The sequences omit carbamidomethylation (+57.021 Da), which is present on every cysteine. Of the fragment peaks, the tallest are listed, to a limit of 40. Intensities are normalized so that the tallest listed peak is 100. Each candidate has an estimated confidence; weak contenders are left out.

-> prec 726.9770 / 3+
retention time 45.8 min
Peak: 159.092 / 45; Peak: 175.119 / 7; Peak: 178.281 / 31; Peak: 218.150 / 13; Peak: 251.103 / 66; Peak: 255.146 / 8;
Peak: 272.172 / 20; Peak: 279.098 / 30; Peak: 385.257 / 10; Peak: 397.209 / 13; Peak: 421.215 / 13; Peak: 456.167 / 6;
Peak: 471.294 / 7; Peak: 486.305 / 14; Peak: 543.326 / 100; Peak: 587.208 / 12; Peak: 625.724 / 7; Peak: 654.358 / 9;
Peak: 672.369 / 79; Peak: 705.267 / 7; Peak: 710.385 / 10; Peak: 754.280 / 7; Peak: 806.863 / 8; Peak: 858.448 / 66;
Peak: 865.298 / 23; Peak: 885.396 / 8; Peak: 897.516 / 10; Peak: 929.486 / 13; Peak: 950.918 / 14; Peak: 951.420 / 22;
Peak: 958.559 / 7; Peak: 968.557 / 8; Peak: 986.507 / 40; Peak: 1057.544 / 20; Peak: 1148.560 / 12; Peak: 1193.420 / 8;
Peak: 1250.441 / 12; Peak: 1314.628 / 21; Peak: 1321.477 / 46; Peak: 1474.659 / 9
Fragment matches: immonium W at 159.092 | y1 at 175.119 | a2 at 251.103 | y2-NH3 at 255.146 | y2 at 272.172 | b2 at 279.098 | y3 at 385.257 | y7-NH3++ at 421.215 | int SAHC at 456.167 | y4 at 486.305 | y5 at 543.326 | b11++ at 625.724 | y6-H2O at 654.358 | y6 at 672.369 | b6 at 705.267 | b13++ at 754.280 | y7 at 858.448 | b7 at 865.298 | y16++ at 885.396 | y8 at 929.486 | y17++ at 950.918 | y17++ M+1 at 951.420 | y9 at 986.507 | y10 at 1057.544 | b10 at 1193.420 | b11 at 1250.441 | y12 at 1314.628 | b12 at 1321.477 | y13 at 1474.659
Likeliest peptide: DYMSAHCPCAGAWEGTLPR
Assignment confidence: firm, 99%
Modified residues: only the fixed ones | Calculated mass: 2177.9081 Da | Precursor mass error: +0.5 ppm | Matched intensity: 85% | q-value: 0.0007

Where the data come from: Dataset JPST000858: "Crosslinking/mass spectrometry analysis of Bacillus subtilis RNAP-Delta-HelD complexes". enzyme=trypsin. MS instrument: Orbitrap Fusion Lumos.